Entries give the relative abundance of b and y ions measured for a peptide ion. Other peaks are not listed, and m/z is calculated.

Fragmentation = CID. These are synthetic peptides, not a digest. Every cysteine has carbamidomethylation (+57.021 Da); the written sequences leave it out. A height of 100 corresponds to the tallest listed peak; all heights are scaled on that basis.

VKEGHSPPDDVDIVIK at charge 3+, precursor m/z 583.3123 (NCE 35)
> 180.136 : 1 y3++
> 228.171 : 4 b2
> 260.197 : 2 y2
> 276.150 : 1 b5++
> 294.192 : 1 y5++
> 319.666 : 1 b6++
> 357.213 : 2 b3
> 359.265 : 3 y3
> 368.193 : 3 b7++
> 414.235 : 1 b4
> 416.719 : 2 b8++
> 472.349 : 10 y4
> 474.233 : 8 b9++
> 507.279 : 5 y9++
> 531.746 : 10 b10++
> 551.294 : 14 b5
> 555.806 : 100 y10++
> 587.376 : 3 y5
> 599.322 : 8 y11++
> 638.326 : 32 b6
> 638.794 : 32 b12++
> 667.851 : 4 y12++
> 686.445 : 8 y6
> 695.336 : 7 b13++
> 696.362 : 6 y13++
> 735.378 : 3 b7
> 744.870 : 13 b14++
> 760.883 : 58 y14++
> 801.412 : 19 b15++
> 801.472 : 19 y7
> 824.931 : 11 y15++
> 916.499 : 4 y8
> 947.458 : 1 b9
> 1013.551 : 14 y9
> 1062.485 : 1 b10
> 1110.604 : 7 y10
> 1161.553 : 1 b11
> 1197.636 : 2 y11
> 1276.580 : 1 b12
> 1389.664 : 1 b13
> 1391.717 : 1 y13

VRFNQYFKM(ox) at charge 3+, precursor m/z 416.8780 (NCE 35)
> 147.578 : 1 y2++
> 166.053 : 7 y1
> 202.126 : 1 b3++
> 221.112 : 3 y3++
> 256.177 : 9 b2
> 259.148 : 6 b4++
> 294.148 : 7 y2
> 302.644 : 8 y4++
> 323.177 : 60 b5++
> 366.673 : 6 y5++
> 403.245 : 4 b3
> 404.709 : 37 b6++
> 441.217 : 100 y3
> 478.243 : 3 b7++
> 497.229 : 8 y7++
> 517.288 : 11 b4
> 542.290 : 7 b8++
> 575.279 : 3 y8++
> 604.280 : 49 y4
> 645.347 : 15 b5
> 732.339 : 1 y5
> 808.410 : 1 b6
> 955.478 : 1 b7

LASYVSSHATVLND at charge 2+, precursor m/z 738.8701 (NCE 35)
> 248.088 : 10 y2
> 272.160 : 1 b3
> 361.172 : 40 y3
> 385.196 : 1 y7++
> 423.211 : 1 b8++
> 428.712 : 1 y8++
> 435.224 : 1 b4
> 460.240 : 6 y4
> 472.228 : 1 y9++
> 509.254 : 2 b10++
> 534.292 : 4 b5
> 558.788 : 9 b11++
> 561.288 : 2 y5
> 603.293 : 1 y11++
> 615.330 : 24 b12++
> 621.324 : 4 b6
> 632.325 : 2 y6
> 646.810 : 2 y12++
> 672.351 : 31 b13++
> 682.328 : 2 y13++
> 708.356 : 4 b7
> 769.384 : 1 y7
> 845.415 : 2 b8
> 856.416 : 2 y8
> 916.452 : 4 b9
> 943.448 : 9 y9
> 1017.500 : 22 b10
> 1042.516 : 2 y10
> 1116.568 : 100 b11
> 1205.580 : 1 y11
> 1229.652 : 29 b12
> 1292.612 : 1 y12

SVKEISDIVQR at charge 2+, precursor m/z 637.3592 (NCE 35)
> 187.108 : 1 b2
> 279.168 : 1 b5++
> 303.178 : 9 y2
> 315.203 : 7 b3
> 315.682 : 7 y5++
> 322.684 : 1 b6++
> 359.198 : 1 y6++
> 380.198 : 1 b7++
> 402.246 : 17 y3
> 415.740 : 1 y7++
> 436.740 : 1 b8++
> 444.245 : 49 b4
> 480.261 : 1 y8++
> 486.274 : 1 b9++
> 515.330 : 50 y4
> 550.303 : 1 b10++
> 557.329 : 29 b5
> 593.843 : 7 y10++
> 630.357 : 9 y5
> 644.361 : 5 b6
> 717.389 : 100 y6
> 759.388 : 17 b7
> 830.473 : 98 y7
> 872.472 : 6 b8
> 959.516 : 94 y8
> 971.541 : 5 b9
> 1087.611 : 12 y9
> 1099.599 : 4 b10
> 1186.679 : 1 y10